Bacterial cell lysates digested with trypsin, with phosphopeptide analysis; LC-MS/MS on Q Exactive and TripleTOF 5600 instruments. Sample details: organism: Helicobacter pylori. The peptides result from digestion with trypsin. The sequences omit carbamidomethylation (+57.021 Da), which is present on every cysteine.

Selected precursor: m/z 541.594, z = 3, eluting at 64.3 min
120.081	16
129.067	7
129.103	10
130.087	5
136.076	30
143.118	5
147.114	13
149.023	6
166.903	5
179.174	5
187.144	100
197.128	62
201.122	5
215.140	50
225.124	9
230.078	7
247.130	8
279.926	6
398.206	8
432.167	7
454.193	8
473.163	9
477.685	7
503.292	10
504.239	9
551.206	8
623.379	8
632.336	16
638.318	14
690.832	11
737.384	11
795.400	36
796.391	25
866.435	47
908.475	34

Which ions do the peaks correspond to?
147.11 [y1+], 503.29 [y4+], 632.34 [y5+], 795.40 [y6+], 398.21 [y6++], 908.48 [y7+], 690.83 [y11++], 129.10 [y1-H2O+], 130.09 [y1-NH3+], 225.12 [b2-H2O+], 454.19 [b4-H2O+], 215.14 [a2+], 473.16 [int DNNE], 136.08 [immonium Y]

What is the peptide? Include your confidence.
* ELDNNELYEEARK, near certain